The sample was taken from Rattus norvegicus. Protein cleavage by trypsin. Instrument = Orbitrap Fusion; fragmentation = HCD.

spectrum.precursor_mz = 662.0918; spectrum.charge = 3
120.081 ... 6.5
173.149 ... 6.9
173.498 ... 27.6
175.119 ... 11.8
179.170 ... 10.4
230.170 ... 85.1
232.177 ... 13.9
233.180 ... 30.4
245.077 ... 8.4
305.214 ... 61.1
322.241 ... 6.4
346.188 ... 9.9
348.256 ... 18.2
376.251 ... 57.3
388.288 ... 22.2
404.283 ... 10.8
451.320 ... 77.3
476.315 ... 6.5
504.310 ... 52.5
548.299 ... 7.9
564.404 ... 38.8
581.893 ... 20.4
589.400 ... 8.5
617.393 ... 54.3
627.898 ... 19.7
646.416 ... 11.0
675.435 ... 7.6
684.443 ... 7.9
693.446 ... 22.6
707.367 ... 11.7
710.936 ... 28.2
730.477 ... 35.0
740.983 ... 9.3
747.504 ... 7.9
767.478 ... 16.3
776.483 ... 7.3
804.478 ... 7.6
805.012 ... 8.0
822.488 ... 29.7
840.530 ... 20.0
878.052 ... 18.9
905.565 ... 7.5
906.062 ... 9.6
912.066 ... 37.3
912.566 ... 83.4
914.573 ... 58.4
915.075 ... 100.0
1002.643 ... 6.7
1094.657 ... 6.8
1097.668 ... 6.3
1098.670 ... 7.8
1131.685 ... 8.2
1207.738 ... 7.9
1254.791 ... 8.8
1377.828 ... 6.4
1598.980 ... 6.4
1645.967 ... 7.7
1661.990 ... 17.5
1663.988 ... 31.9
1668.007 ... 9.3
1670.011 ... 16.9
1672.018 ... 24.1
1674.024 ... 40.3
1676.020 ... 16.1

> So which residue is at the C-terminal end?
Residue: lysine (K).

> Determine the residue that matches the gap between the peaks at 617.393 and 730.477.
Delta = 113.084; match: leucine or isoleucine (L/I) (residue mass 113.084).

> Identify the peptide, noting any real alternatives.
(+304.21)-AQLLK(+304.21)EELK(+304.21) - 0.99

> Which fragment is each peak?
mz,ion
305.214,tag ion
348.256,a(1)+
376.251,b(1)+
451.320,y(1)+
476.315,a(2)+
504.310,b(2)+
564.404,y(2)+
581.893,b(5)++
589.400,a(3)+
617.393,b(3)+
627.898,y(5)++
646.416,b(6)++
675.435,y(3)-H2O+
684.443,y(6)++
693.446,y(3)+
710.936,b(7)++
730.477,b(4)+
740.983,y(7)++
767.478,b(8)++
804.478,y(4)-H2O+
805.012,y(8)++
822.488,y(4)+
1254.791,y(5)+

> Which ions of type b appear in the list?
b1, b2, b3, b4, b5, b6, b7 and b8.

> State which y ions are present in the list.
y1, y2, y3, y4, y5, y6, y7 and y8.